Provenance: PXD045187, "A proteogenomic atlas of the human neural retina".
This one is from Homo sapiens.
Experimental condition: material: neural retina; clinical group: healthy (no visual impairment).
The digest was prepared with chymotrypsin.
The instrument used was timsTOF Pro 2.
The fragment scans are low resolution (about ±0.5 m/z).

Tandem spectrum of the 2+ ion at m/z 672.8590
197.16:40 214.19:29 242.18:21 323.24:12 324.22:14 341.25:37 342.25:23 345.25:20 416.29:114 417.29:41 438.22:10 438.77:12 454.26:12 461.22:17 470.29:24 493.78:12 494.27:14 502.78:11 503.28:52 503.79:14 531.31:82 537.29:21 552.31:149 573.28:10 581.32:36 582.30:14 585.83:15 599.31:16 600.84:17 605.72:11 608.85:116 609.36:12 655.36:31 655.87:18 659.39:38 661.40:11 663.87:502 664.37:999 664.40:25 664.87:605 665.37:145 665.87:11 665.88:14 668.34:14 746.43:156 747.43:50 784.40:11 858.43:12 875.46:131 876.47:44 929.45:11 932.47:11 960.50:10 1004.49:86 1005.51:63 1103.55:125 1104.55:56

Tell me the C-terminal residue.
R (arginine).

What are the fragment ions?
214.19 → a(2)
242.18 → b(2)
341.25 → b(3)
345.25 → y(3)
416.29 → y(4)
417.29 → y(4) iso1
470.29 → b(4)
531.31 → y(5)
552.31 → y(10)^2
581.32 → b(5)-H2O
608.85 → y(11)^2
659.39 → y(6)
663.87 → precursor-H2O^2
746.43 → y(7)
747.43 → y(7) iso1
875.46 → y(8)
876.47 → y(8) iso1
1004.49 → y(9)
1005.51 → y(9) iso1
1103.55 → y(10)
1104.55 → y(10) iso1

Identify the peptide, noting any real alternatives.
QLVEESKDAGIR
Confidence in the match: very strong

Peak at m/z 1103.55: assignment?
Peak m/z 1103.55 -> y(10): the last 10 residues (VEESKDAGIR), charge 1+.

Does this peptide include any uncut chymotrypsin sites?
The number of missed sites is 1: after L2.

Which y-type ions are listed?
y3, y4, y5, y6, y7, y8, y9, y10 and y11.

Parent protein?
Synaptosomal-associated protein 25 (SNAP25, P60880), residues 34 to 45.